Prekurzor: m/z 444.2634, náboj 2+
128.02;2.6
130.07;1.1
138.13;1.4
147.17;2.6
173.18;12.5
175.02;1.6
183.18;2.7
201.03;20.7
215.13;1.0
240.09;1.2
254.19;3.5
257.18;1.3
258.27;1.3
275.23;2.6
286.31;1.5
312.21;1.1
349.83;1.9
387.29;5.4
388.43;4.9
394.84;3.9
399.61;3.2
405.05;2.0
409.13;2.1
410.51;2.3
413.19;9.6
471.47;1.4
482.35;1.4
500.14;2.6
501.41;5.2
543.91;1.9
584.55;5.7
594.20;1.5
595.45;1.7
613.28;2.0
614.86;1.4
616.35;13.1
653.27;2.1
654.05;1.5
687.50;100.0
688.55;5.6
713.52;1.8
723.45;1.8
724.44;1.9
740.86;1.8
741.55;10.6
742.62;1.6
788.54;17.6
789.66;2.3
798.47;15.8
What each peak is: 147.17 -> y_1, 173.18 -> a_2, 183.18 -> b_2-H2O, 201.03 -> b_2, 254.19 -> b_3-H2O, 275.23 -> y_2, 387.29 -> b_4, 394.84 -> y_7^2+, 501.41 -> y_4, 613.28 -> b_6, 616.35 -> y_5, 687.50 -> y_6, 688.55 -> y_6 M+1, 741.55 -> b_7, 742.62 -> b_7 M+1, 788.54 -> y_7, 789.66 -> y_7 M+1
Peptide call: VTADLIQK - secure
Precursor error: -0.2 ppm; Backbone bonds with an ion: 6 of 7; Protein: 2-oxoglutarate dehydrogenase E1 component (odhA, P23129); Position in protein: 67-74; Protein's organism: Bacillus subtilis

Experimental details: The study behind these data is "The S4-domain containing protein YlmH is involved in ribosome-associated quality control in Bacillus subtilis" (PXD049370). The analysed material came from Bacillus subtilis subsp. subtilis str. 168. Experimental condition: strain: 168; material: cells; medium: LB; extract: anti-FLAG affinity pull-down, in-gel tryptic digest. Digestion was done with trypsin. Mass spectrometer used: Q Exactive Plus. The fragment scans are low resolution (about ±0.5 m/z).